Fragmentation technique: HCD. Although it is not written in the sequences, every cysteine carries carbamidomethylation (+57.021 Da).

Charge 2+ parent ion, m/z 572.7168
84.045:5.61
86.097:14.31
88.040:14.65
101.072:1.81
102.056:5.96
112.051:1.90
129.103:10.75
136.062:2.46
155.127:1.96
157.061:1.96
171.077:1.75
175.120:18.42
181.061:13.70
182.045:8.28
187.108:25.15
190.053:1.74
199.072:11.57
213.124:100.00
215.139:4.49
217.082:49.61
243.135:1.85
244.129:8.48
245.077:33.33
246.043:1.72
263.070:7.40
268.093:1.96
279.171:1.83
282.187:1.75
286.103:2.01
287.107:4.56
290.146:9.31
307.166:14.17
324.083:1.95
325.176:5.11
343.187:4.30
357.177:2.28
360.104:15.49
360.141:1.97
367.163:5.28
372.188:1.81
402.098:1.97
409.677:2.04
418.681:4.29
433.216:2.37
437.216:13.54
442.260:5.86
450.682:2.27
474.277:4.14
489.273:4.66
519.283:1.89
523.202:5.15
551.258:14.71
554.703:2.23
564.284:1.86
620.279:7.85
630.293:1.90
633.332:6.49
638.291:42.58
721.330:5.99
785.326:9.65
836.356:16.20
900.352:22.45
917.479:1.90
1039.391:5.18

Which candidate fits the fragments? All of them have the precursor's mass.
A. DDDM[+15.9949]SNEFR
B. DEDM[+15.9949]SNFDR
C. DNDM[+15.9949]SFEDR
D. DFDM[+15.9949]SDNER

B, that is, DEDM[+15.9949]SNFDR. b and y ions matched in the spectrum: 1 for A, 10 for B, 2 for C and 1 for D.

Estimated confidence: confident
Identified fragments:
84.045: imm E-H2O
88.040: a1
102.056: imm E
175.120: y1
217.082: a2
245.077: b2
263.070: int DM[+15.9949]
290.146: y2
360.104: b3
418.681: y7-CH4SO^2
437.216: y3
450.682: y7^2
551.258: y4
620.279: y5-H2O
638.291: y5
721.330: y6-CH4SO
785.326: y6
836.356: y7-CH4SO
900.352: y7